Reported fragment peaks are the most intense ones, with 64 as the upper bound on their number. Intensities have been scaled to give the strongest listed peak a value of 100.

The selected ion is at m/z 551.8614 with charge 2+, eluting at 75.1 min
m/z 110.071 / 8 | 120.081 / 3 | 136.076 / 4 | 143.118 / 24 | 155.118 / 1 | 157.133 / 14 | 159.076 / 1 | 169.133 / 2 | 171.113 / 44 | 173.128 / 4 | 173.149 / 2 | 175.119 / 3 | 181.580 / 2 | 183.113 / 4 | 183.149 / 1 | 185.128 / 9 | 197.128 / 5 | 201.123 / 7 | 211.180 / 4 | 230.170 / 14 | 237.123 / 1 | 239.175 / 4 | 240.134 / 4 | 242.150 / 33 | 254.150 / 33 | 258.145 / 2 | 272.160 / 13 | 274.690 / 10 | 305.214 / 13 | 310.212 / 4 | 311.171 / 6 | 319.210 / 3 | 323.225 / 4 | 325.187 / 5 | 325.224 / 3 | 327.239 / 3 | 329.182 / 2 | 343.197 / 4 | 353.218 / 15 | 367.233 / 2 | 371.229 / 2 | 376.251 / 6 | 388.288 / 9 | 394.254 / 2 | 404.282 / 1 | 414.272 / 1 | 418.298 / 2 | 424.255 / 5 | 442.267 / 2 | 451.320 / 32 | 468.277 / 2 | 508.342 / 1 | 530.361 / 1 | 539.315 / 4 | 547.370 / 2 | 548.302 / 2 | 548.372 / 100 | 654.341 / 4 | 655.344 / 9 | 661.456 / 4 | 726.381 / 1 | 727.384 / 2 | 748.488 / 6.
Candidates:
  AVAISLPK[+304.2071] (99%)
PTMs: a TMTpro tag on K8; Theoretical neutral mass: 1101.7082 Da; Matched intensity: 67%; Bonds covered: 6 of 7; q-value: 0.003; Organism: Mus musculus; Residues the ladder does not order: A1-V2
Peak identities: 143.118 (a2), 157.133 (AI-CO internal), 171.113 (b2), 173.128 (IS-CO internal), 183.113 (IS-H2O internal), 185.128 (AI internal), 201.123 (IS internal), 242.150 (b3), 254.150 (AIS-H2O internal), 272.160 (AIS internal), 305.214 (whole tag), 371.229 (VAIS internal), 414.272 (a5), 424.255 (b5-H2O), 442.267 (b5), 451.320 (y1), 530.361 (y2-H2O), 548.372 (y2), 661.456 (y3), 748.488 (y4)

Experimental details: The sample under study is from Mus musculus. Recorded for this sample: material: chondrocytes; extract: total protein (unenriched); fraction: 08. The proteins had been digested by trypsin. The measurements were made on Orbitrap Fusion Lumos.